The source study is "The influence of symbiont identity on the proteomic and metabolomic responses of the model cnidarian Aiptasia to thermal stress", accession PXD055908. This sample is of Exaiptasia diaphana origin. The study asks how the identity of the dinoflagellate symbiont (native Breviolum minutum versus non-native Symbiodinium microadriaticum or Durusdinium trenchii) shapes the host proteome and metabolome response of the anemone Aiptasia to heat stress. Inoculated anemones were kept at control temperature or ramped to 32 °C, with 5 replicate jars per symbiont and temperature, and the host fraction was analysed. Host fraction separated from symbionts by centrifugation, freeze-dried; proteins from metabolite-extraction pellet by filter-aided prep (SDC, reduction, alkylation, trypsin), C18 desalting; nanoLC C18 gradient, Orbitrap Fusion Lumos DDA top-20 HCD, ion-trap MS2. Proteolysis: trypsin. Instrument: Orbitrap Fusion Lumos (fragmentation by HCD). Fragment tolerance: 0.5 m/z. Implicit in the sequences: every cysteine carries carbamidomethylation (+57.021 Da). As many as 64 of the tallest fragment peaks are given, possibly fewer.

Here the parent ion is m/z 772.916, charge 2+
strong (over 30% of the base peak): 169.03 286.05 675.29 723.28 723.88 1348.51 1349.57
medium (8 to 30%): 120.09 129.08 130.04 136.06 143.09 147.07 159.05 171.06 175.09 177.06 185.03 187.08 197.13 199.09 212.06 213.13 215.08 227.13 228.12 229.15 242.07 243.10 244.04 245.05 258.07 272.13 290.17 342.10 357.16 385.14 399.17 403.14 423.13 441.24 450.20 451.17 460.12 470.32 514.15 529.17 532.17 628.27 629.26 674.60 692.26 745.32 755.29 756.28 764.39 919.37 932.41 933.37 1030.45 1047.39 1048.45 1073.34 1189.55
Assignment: VPPGFQNILEGFAR
Certainty: confident
PTMs: none | Elemental formula: C72H109N19O19 | Calculated mass: 1543.8147 Da | Bond coverage: 7 of 13
Ion assignments:
723.28	y_13(2+) or b_7-NH3
1348.51	y_12
1349.57	y_12+i
675.29	y_12(2+) or y_6-NH3
169.03	a_2
1047.39	y_9
120.09	imm. F
175.09	y_1
197.13	b_2
1048.45	y_9+i
470.32	a_5
692.26	y_6
229.15	y_2-NH3
919.37	y_8
228.12	y_2-H2O
460.12	y_8(2+)
403.14	y_7(2+)
1030.45	y_9-NH3
450.20	y_4